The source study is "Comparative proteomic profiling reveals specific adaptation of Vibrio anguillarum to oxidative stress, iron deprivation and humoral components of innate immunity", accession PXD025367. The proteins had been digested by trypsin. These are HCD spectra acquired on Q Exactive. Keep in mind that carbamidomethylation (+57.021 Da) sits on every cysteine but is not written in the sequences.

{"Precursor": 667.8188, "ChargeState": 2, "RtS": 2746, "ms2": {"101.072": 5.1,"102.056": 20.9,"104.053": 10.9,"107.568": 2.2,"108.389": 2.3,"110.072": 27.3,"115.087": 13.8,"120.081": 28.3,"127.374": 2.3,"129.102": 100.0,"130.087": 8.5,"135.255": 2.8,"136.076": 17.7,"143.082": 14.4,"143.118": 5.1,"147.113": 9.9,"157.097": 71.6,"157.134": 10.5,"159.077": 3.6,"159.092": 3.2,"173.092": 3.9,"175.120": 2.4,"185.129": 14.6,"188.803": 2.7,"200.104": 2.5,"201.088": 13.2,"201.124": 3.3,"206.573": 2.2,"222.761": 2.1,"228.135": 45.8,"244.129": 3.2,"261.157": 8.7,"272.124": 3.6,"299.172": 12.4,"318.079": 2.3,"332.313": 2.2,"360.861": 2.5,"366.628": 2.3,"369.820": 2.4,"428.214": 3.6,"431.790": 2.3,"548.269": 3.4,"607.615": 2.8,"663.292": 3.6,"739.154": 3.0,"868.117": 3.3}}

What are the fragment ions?
y(1) +K (147.11), y(2) +N (261.16), y(5) +ASE (548.27), y(6) +D (663.29), b(1) +[+43.0058]-L (157.10), b(2) +A (228.14), b(3) +A (299.17), b(4) +E (428.21), y(1)-NH3 (130.09), y(2)-NH3 (244.13), a(1) (129.10), internal AA-CO (115.09), internal AA (143.08), internal AS (159.08), internal AE-CO (173.09), internal AE (201.09), internal AAE (272.12), immonium E (102.06), immonium M (104.05)

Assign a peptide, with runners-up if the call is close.
[+43.0058]-LAAEMLDASENK (probable, 90%)

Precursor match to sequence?
A theoretical m/z of 667.8165 puts the error at +3.5 ppm.

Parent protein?
Small ribosomal subunit protein uS7 (rpsG, A0A191W129), residues 120 to 131.